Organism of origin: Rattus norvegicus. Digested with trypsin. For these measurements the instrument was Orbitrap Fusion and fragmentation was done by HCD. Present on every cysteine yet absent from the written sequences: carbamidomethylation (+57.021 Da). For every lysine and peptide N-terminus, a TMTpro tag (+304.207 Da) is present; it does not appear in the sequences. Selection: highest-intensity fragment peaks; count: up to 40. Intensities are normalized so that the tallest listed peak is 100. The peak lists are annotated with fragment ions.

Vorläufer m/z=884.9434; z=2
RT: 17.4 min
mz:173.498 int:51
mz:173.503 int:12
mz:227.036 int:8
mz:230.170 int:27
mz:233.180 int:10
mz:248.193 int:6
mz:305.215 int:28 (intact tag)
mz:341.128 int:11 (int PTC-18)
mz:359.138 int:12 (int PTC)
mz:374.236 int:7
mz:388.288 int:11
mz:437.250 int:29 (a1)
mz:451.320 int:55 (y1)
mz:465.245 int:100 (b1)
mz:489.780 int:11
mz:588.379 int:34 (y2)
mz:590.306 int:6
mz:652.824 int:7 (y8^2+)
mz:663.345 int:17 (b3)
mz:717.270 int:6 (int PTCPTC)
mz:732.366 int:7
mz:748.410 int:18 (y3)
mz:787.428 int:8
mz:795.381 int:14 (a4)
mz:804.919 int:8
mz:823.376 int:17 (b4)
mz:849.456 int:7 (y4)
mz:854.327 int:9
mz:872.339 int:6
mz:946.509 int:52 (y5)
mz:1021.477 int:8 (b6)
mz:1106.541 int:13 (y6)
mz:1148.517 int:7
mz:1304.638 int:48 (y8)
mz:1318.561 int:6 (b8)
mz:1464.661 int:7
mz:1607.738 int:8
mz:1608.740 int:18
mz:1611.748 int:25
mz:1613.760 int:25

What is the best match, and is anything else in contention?
CPTCPTCHK (prob. 99%)

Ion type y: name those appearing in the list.
y1, y2, y3, y4, y5, y6 and y8.

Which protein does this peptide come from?
Ig gamma-2B chain C region (Igh-1a, P20761), residues 106 to 114 (not unique: other genes encoding it, 1).

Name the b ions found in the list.
b1, b3, b4, b6 and b8.